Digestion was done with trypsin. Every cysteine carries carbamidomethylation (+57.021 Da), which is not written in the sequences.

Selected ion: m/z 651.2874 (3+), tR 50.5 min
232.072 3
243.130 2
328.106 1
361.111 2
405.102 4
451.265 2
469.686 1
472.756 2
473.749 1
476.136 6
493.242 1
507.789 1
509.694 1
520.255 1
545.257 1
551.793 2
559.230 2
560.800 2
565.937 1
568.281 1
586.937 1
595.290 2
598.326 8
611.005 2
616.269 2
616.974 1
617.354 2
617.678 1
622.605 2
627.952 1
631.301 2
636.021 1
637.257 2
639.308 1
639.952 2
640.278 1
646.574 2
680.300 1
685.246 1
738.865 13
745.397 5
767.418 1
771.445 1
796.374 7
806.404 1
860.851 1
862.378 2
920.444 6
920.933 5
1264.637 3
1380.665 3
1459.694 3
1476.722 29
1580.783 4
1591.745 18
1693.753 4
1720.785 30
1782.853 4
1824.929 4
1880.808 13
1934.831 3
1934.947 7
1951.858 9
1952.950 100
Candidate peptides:
1. ACEDPDGKYGNFFYLR, probability 0.99
Modified residues: only the fixed ones
Formula: C88H122N22O27S
Mass error: -8.5 ppm
Bonds covered: 8 of 15
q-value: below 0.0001
Fragment ions:
232.072 3 b2
243.130 2 none
328.106 1 none
361.111 2 b3
405.102 4 int(CED)
451.265 2 y3
469.686 1 none
472.756 2 none
473.749 1 none
476.136 6 b4
493.242 1 none
507.789 1 none
509.694 1 b9-H2O^2
520.255 1 none
545.257 1 none
551.793 2 none
559.230 2 none
560.800 2 none
565.937 1 none
568.281 1 none
586.937 1 none
595.290 2 none
598.326 8 y4
611.005 2 none
616.269 2 none
616.974 1 none
617.354 2 none
617.678 1 none
622.605 2 none
627.952 1 none
631.301 2 none
636.021 1 none
637.257 2 none
639.308 1 none
639.952 2 none
640.278 1 none
646.574 2 none
680.300 1 none
685.246 1 none
738.865 13 y12^2
745.397 5 y5
767.418 1 none
771.445 1 none
796.374 7 y13^2
806.404 1 none
860.851 1 none
862.378 2 none
920.444 6 none
920.933 5 none
1264.637 3 y10
1380.665 3 none
1459.694 3 y12-NH3
1476.722 29 y12
1580.783 4 none
1591.745 18 y13
1693.753 4 none
1720.785 30 y14
1782.853 4 none
1824.929 4 none
1880.808 13 y15
1934.831 3 none
1934.947 7 none
1951.858 9 precursor
1952.950 100 none